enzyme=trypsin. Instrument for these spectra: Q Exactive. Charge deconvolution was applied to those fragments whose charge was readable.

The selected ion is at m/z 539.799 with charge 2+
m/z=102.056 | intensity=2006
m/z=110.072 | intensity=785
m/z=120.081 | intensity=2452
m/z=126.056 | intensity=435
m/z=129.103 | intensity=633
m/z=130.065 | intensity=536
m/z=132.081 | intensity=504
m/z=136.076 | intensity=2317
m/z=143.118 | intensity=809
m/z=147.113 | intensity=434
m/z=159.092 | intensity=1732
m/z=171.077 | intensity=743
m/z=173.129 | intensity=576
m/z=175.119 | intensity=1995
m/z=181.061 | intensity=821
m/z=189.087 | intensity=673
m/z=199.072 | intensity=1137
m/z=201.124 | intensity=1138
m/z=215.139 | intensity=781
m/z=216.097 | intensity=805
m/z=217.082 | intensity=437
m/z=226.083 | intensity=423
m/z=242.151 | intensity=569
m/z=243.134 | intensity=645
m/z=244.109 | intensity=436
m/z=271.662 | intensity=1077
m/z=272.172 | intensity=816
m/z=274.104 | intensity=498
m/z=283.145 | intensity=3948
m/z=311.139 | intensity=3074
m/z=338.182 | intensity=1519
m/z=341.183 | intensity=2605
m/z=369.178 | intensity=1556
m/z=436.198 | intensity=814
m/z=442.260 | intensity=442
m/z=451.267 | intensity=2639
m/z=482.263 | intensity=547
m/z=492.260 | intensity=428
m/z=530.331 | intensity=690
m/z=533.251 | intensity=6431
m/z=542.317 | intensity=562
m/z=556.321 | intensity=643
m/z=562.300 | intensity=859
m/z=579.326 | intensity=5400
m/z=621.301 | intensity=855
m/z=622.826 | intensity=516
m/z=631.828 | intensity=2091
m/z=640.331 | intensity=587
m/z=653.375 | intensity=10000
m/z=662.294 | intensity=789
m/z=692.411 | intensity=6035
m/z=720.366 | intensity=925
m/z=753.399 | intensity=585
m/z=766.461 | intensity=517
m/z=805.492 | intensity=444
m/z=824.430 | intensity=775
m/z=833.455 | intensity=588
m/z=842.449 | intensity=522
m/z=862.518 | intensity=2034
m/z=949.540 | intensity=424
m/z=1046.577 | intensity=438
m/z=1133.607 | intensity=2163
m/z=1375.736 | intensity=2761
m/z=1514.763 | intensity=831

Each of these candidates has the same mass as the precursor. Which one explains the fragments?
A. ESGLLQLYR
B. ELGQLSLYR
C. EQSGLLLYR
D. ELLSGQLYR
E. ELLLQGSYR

A; ESGLLQLYR.

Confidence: very high
Fragment annotation: 175.119 -> y1+, 338.182 -> y2+, 451.267 -> y3+, 579.326 -> y4+, 692.411 -> y5+, 805.492 -> y6+, 862.518 -> y7+, 949.540 -> y8+, 217.082 -> b2+, 274.104 -> b3+, 562.300 -> y4-NH3+, 199.072 -> b2-H2O+, 369.178 -> b4-H2O+, 482.263 -> b5-H2O+, 102.056 -> a1+, 189.087 -> a2+, 136.076 -> imm(Y)